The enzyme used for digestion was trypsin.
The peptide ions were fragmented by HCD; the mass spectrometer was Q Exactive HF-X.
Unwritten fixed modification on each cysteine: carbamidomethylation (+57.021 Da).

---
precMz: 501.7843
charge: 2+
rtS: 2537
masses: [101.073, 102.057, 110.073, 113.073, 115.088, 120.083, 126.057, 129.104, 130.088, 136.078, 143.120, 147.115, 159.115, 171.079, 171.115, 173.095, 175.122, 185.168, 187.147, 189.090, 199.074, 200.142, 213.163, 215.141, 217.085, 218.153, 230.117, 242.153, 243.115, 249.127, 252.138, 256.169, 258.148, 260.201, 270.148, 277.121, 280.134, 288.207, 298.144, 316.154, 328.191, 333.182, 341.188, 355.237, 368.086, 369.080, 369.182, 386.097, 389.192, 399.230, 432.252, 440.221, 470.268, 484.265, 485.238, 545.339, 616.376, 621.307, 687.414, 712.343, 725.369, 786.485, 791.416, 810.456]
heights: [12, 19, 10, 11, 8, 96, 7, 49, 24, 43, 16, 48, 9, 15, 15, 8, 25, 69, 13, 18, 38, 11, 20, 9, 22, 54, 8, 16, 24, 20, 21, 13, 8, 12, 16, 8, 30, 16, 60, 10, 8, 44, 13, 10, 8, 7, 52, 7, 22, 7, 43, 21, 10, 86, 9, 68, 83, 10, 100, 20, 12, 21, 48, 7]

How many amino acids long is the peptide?
10 residues long.

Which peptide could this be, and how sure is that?
ESVAALVDAK [near certain, 99%]

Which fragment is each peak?
687.41 = y7, 616.38 = y6, 185.17 = LV-CO internal, 545.34 = y5, 298.14 = b3-H2O, 218.15 = y2, 369.18 = b4-H2O, 129.10 = y1-H2O, 147.12 = y1, 333.18 = y3, 432.25 = y4, 199.07 = b2-H2O, 130.09 = y1-NH3, 217.09 = b2, 440.22 = b5-H2O, 786.49 = y8, 213.16 = LV internal, 102.06 = a1, 189.09 = a2, 143.12 = VA-CO internal, 242.15 = VAA internal, 171.12 = VA internal, 256.17 = AAL internal, 200.14 = y2-H2O, 316.15 = b3, 355.24 = VAAL internal, 328.19 = LVD internal, 258.15 = SVA internal, 399.23 = ALVD internal

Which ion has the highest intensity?
The ion y7 accounts for m/z 687.414: the last 7 residues (AALVDAK), charge 1+.

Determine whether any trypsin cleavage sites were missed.
It has none.